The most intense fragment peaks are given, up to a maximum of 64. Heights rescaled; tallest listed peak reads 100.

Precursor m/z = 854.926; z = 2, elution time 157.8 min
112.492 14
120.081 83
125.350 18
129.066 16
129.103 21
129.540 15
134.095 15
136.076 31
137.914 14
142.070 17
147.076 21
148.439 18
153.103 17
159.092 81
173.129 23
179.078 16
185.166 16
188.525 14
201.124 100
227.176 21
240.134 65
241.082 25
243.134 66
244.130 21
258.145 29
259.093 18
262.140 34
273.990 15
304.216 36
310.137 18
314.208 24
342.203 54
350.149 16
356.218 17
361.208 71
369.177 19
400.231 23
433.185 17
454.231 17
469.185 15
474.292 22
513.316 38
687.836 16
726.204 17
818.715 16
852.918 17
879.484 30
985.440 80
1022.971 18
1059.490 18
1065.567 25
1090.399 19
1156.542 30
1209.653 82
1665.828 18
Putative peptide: GSLEEQWYLEIVDK
Estimated probability: 90%
Formula: C78H117N17O26
Calculated monoisotopic mass: 1707.8356 Da
Explained intensity: 32%
Bond coverage: 6 of 13
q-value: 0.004
Residues the ladder does not order: G1-L3, E4-Q6, Y8-E10, D13-K14
Assigned peaks: 262.14 [y2] | 361.21 [y3] | 474.29 [y4] | 879.48 [y7] | 1065.57 [y8] | 258.15 [b3] | 129.10 [y1-H2O] | 244.13 [y2-H2O] | 240.13 [b3-H2O] | 369.18 [b4-H2O] | 342.20 [internal EIV] | 356.22 [internal LEI] | 136.08 [Y immonium] | 159.09 [W immonium]

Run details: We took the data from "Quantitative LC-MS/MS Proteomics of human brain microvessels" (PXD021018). Species of origin: Homo sapiens. Conditions of this sample: material: brain microvessels; extract: tryptic peptides (FASP). Peptides were produced with trypsin as the protease. The peptide ions were fragmented by HCD; the mass spectrometer was Q Exactive HF.